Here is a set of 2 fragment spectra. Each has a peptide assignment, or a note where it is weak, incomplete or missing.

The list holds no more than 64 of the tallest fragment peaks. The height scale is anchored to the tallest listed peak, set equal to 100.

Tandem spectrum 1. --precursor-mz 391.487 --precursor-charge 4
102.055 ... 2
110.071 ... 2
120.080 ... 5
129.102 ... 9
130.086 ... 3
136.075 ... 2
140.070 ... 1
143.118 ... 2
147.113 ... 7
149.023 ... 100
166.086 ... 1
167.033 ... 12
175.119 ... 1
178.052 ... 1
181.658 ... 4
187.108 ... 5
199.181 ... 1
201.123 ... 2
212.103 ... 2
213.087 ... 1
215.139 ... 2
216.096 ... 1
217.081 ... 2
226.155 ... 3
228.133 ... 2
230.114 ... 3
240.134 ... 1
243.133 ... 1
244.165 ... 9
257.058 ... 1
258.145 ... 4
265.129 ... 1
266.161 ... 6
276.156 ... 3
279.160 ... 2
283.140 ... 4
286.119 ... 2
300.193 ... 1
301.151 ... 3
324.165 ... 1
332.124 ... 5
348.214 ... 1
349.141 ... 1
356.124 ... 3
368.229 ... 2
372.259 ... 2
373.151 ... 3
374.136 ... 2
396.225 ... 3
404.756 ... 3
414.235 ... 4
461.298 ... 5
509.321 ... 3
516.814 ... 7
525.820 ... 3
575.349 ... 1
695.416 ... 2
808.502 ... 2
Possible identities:
#1 QTALVELLK(+58.01)HKPK (0.75)
Annotation:
ion	m/z
E immonium	102.06
H immonium	110.07
y1-H2O+	129.10
y1-NH3+	130.09
y1+	147.11
b2-H2O+	212.10
b2-NH3+	213.09
y2-H2O+	226.16
b2+	230.11
y2+	244.17
b3-H2O+	283.14
b3+	301.15
y5++	348.21
y3+	372.26
b4-H2O+	396.23
y6++	404.76
b4+	414.24
y7++	461.30
y4+	509.32
y8-H2O++	516.81
y8++	525.82
y9++	575.35
y5+	695.42
y6+	808.50

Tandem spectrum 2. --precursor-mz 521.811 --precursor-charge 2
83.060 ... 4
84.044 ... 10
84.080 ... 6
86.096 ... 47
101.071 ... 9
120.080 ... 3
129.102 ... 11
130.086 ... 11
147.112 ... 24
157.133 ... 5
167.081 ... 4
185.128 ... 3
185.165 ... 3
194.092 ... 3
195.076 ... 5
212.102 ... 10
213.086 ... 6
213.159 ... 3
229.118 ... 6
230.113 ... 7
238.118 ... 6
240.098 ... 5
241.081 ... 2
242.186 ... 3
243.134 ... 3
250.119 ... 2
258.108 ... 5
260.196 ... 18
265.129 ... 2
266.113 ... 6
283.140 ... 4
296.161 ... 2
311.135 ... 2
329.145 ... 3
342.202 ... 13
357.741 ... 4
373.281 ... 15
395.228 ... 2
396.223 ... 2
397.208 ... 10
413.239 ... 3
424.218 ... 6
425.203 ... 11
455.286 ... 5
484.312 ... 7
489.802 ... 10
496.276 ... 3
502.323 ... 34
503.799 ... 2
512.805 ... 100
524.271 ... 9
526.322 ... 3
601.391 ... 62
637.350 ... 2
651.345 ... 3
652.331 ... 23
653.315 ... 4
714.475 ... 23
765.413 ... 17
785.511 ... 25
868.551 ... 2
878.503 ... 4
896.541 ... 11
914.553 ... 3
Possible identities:
#1 QT(+27.99)ALVELLK (0.85)
Annotation:
ion	m/z
E-H2O immonium	84.04
K-NH3 immonium	84.08
L/I immonium	86.10
a1+	101.07
y1-H2O+	129.10
y1-NH3+	130.09
y1+	147.11
int. AL-CO	157.13
int. AL	185.13
int. LV-CO	185.17
int. LV	213.16
int. VE	229.12
a2+	230.11
b2-H2O+	240.10
b2-NH3+	241.08
y2-H2O+	242.19
int. EL	243.13
b2+	258.11
y2+	260.20
b3-H2O+	311.14
b3+	329.15
int. LVE	342.20
y6++	357.74
y3+	373.28
int. T(+27.99)ALV	413.24
b4-H2O+	424.22
b4-NH3+	425.20
int. LVEL	455.29
y4-H2O+	484.31
y4+	502.32
precursor-H2O++	512.81
b5-NH3+	524.27
y5+	601.39
b6-H2O+	652.33
b6-NH3+	653.32
y6+	714.48
b7-H2O+	765.41
y7+	785.51
b8-H2O+	878.50
y8-H2O+	896.54
y8+	914.55

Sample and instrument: The specimen is from Mus musculus. Recorded for this sample: material: keratinocytes; genotype: Cre-inducible TurboID-MAP3K1 transgenic. Protein digestion was performed with trypsin. Instrument used: Orbitrap Eclipse. Fragmentation used: HCD.